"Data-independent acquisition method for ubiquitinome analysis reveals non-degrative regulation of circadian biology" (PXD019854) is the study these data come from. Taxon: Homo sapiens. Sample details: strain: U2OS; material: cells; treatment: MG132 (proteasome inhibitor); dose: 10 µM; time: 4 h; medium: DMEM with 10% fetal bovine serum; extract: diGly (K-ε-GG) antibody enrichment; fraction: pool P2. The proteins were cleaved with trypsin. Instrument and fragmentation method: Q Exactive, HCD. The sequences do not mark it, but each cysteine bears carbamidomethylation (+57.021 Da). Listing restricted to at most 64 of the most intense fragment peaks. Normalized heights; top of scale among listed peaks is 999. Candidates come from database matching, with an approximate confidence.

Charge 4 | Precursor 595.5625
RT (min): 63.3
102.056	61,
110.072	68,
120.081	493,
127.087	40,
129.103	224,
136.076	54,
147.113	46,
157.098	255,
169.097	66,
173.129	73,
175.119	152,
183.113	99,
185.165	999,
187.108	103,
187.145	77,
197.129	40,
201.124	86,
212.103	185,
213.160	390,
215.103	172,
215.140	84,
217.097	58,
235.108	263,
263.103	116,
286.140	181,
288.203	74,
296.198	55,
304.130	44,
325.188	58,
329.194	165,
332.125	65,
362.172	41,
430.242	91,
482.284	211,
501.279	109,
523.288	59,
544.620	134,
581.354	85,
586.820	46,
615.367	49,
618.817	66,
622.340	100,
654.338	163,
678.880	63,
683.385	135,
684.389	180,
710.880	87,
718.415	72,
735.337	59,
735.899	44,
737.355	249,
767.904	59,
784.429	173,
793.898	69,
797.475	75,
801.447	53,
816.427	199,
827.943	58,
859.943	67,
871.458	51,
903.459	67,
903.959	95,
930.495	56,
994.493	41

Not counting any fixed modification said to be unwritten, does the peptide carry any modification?
Yes. To be listed: a diglycine remnant of ubiquitin on K12 and oxidation on M14.

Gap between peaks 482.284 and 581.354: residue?
With a residue mass of 99.068, valine (V) matches the gap of 99.070.

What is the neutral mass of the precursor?
2378.221 Da, found by subtracting 1.00728 from the m/z and multiplying the difference by 4.

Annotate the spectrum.
imm E	102.056
imm H	110.072
imm F	120.081
int. VG-CO	129.103
int. VG	157.098
y1	175.119
a2	185.165
int. VD-CO	187.108
int. PN	212.103
b2	213.160
int. VD	215.103
int. FS-H2O	217.097
int. FS	235.108
int. DF	263.103
y2	288.203
int. PNI	325.188
int. VDF	362.172
y4	482.284
y13³⁺	544.620
y5	581.354
y9-CH4SO²⁺	586.820
y9²⁺	618.817
y10-CH4SO²⁺	622.340
y10²⁺	654.338
y11-CH4SO²⁺	678.880
y11²⁺	710.880
y6	718.415
y12-CH4SO²⁺	735.899
y12²⁺	767.904
y13-CH4SO²⁺	784.429
y7-CH4SO	801.447
y13²⁺	816.427
y14-CH4SO²⁺	827.943
y14²⁺	859.943
y15-CH4SO²⁺	871.458
y15²⁺	903.459
y15²⁺+i	903.959
y8-CH4SO	930.495
y8	994.493

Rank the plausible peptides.
VIVDFSSPNIAK[+114.0429]EM[+15.9949]HVGHLR
Posterior probability: 99%

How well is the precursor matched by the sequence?
Computed m/z 595.5614, giving +1.8 ppm error.

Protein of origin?
Arginine--tRNA ligase, cytoplasmic (RARS1, P54136), residues 194 to 213.